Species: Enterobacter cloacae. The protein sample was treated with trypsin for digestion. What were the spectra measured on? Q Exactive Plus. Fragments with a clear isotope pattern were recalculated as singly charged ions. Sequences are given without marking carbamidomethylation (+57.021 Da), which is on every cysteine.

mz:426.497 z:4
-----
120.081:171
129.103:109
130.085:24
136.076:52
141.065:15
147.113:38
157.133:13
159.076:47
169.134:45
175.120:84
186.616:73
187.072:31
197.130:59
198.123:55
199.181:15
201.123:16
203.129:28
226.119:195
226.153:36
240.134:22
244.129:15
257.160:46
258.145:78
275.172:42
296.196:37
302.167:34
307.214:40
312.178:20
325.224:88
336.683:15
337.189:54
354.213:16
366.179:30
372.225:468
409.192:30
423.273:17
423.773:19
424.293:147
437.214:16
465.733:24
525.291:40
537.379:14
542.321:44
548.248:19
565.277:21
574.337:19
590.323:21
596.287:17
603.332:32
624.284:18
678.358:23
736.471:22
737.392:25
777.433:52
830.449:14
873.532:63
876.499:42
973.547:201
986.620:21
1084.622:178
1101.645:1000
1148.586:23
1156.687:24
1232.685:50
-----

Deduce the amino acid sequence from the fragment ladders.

Taking the precursor at m/z 426.497 with its charge of 4+, we get a neutral mass of 1701.959 Da.

In the y series, reading runs from the C-terminus and begins at water plus a proton (19.018):
y1 147.113: +128.095 = K
y2 275.172: +128.059 = Q
y3 372.225: +97.053 = P
y? 830.449: +458.224 = an open gap
Gap from the last y ion to MH+: 872.52 = an open gap

Beginning at a proton (1.007), read the b ions from the N-terminus:
b2 226.153: +225.146 = a gap consistent with K + P
b3 325.224: +99.071 = V
b4 424.293: +99.069 = V
b5 537.379: +113.086 = L/I
b7 736.471: +199.092 = a gap consistent with A + Q
b8 873.532: +137.061 = H
b9 986.620: +113.088 = L/I
b10 1101.645: +115.025 = D
b11 1232.685: +131.040 = M

Between the cleavages of b 1232.685 and y 372.225, by the precursor mass: 99.06 = V

Reading, N- to C-terminus: <225.146>VVL<199.092>HLDMVPQK (unresolved stretches are given as masses). L stands for leucine or isoleucine, which have the same mass.

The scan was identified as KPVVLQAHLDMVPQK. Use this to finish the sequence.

KP accounts for the 225.146 gap (calc. 225.148).
QA accounts for the 199.092 gap (calc. 199.096).
The whole peptide comes to 1701.960 Da, against 1701.959 measured.

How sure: confident
Annotation: 147.113 -> y1, 275.172 -> y2, 372.225 -> y3, 186.616 -> y3++, 830.449 -> y7, 226.153 -> b2, 325.224 -> b3, 424.293 -> b4, 537.379 -> b5, 736.471 -> b7, 873.532 -> b8, 986.620 -> b9, 1101.645 -> b10, 1232.685 -> b11, 129.103 -> y1-H2O, 130.085 -> y1-NH3, 257.160 -> y2-H2O, 258.145 -> y2-NH3, 354.213 -> y3-H2O, 1148.586 -> y10-H2O, 307.214 -> b3-H2O, 1084.622 -> b10-NH3, 542.321 -> b10-H2O++, 169.134 -> internal-PV-CO, 197.130 -> internal-PV, 198.123 -> internal-PQ-CO, 226.119 -> internal-PQ, 296.196 -> internal-PVV, 366.179 -> internal-HLD, 437.214 -> internal-AHLD